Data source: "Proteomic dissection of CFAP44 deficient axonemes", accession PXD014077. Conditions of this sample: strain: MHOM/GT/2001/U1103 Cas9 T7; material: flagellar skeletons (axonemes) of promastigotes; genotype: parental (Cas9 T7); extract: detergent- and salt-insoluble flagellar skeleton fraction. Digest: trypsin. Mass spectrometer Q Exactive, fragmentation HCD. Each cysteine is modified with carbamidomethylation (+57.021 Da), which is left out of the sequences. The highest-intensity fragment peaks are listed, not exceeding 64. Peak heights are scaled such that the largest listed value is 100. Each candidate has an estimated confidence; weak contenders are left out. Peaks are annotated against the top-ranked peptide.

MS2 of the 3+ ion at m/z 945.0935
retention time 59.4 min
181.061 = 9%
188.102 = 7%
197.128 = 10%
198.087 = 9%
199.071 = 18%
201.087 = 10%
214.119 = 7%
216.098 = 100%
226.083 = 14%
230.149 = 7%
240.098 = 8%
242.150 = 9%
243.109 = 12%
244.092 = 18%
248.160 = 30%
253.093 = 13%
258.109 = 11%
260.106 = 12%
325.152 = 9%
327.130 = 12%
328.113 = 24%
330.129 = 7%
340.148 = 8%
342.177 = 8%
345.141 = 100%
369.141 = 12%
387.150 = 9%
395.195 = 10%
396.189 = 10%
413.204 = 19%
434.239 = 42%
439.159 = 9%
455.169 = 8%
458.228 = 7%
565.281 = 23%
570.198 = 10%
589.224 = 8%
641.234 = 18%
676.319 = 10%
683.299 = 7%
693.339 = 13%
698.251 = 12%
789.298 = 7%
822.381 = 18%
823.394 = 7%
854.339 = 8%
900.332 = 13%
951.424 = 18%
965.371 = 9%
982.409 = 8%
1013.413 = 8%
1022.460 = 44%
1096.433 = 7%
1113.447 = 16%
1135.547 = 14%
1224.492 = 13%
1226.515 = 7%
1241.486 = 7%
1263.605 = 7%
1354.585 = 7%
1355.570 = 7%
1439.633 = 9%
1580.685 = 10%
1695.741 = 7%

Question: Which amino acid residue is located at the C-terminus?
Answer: K (lysine).

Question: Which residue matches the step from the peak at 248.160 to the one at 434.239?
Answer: Between the peaks lies a gap of 186.079, matching tryptophan (W), for which the residue mass is 186.079.

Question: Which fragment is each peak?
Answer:
* 248.160 = y2 +TK
* 434.239 = y3 +W
* 565.281 = y4 +M
* 693.339 = y5 +Q
* 822.381 = y6 +E
* 951.424 = y7 +E
* 1022.460 = y8 +A
* 1135.547 = y9 +I
* 1263.605 = y10 +Q
* 1695.741 = y14
* 216.098 = b2 +TN
* 345.141 = b3 +E
* 458.228 = b4 +I
* 1439.633 = b13
* 230.149 = y2-H2O
* 676.319 = y5-NH3
* 198.087 = b2-H2O
* 199.071 = b2-NH3
* 327.130 = b3-H2O
* 328.113 = b3-NH3
* 683.299 = b6-NH3
* 188.102 = a2
* 201.087 = AE internal
* 214.119 = NV internal
* 226.083 = NE-H2O internal
* 240.098 = EQ-H2O internal
* 242.150 = IQ internal
* 243.109 = QN internal
* 244.092 = NE internal
* 253.093 = HD internal
* 258.109 = EQ internal
* 260.106 = MQ internal
* 330.129 = AEE internal
* 342.177 = QNV internal
* 369.141 = EEQ-H2O internal
* 387.150 = EEQ internal
* 439.159 = HDGE internal
* 455.169 = AMHD internal

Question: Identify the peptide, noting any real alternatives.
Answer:
#1 TNEIQNVAMHDGEMQIAEEQMWTK - 0.99

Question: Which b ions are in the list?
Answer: b2, b3, b4 and b13.

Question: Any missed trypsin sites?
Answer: Count: 0.